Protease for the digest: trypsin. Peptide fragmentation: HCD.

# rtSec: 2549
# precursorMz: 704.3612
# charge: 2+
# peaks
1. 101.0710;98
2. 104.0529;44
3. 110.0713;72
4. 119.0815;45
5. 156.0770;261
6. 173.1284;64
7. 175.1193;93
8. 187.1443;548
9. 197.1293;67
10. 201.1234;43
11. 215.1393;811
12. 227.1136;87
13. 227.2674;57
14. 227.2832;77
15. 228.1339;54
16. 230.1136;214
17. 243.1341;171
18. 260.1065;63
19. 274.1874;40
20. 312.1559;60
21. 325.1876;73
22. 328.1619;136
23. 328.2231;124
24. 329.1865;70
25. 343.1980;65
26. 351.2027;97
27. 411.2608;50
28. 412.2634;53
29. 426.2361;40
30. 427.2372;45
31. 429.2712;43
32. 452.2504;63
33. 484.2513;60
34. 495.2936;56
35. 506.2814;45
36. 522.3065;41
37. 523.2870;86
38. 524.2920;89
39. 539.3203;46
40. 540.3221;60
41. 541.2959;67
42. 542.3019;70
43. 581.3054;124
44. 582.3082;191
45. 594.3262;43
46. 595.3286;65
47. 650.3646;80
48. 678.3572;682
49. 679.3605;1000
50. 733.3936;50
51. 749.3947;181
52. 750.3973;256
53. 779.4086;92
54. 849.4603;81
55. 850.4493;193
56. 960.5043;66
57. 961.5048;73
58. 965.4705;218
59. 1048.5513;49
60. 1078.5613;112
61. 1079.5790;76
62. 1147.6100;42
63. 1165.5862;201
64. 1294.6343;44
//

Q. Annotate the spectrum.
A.
- 175.1193: y(1) +R
- 522.3065: y(4) +SFI
- 650.3646: y(5) +Q
- 779.4086: y(6) +E
- 850.4493: y(7) +A
- 965.4705: y(8) +D
- 1078.5613: y(9) +L
- 1165.5862: y(10) +S
- 1294.6343: y(11) +E
- 243.1341: b(2) +LE
- 312.1559: b(3)-H2O
- 215.1393: a(2)
- 101.0710: imm Q

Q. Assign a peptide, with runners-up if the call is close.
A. LESLDAEQSFIR
Posterior probability: 0.99
Alternatives: none in contention

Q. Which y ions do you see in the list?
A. y1, y4, y5, y6, y7, y8, y9, y10 and y11.

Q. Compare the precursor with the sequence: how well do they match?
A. Theoretical m/z 704.3594; mass error +2.6 ppm.

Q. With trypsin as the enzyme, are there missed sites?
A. None were missed.

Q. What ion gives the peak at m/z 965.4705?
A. You are looking at y(8) at m/z 965.4705, which corresponds to the last 8 residues (DAEQSFIR), charge 1+.